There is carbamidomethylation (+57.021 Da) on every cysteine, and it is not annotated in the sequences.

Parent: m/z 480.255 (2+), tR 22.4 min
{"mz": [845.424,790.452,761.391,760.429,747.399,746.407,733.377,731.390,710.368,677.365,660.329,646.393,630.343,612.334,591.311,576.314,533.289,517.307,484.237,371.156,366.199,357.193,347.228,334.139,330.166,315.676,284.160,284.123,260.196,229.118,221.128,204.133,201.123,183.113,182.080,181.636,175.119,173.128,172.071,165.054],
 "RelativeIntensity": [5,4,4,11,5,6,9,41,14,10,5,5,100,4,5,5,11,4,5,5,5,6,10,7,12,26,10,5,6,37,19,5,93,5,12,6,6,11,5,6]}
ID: DLTPGESLK - secure
Backbone bonds with an ion: 6 of 8; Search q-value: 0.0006; From protein: Vacuolar membrane-associated protein IML1 (IML1, P47170); Residues: 341-349
Interpreted peaks:
y2 260.196
y3 347.228
y5 533.289
y6 630.343
y6 2+ 315.676
y7 731.390
y7 2+ 366.199
b2 229.118
b3 330.166
b5 484.237
y6-H2O 612.334
y7-H2O 2+ 357.193
a2 201.123
internal PGE 284.123
internal PGES 371.156

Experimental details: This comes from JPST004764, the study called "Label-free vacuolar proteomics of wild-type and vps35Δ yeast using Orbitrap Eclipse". The specimen is from Saccharomyces cerevisiae. Sample details: strain: BY4741; material: isolated vacuoles; genotype: vps35 deletion; time: stationary phase. Digestion was done with trypsin. Mass spectrometer Orbitrap Eclipse, fragmentation HCD.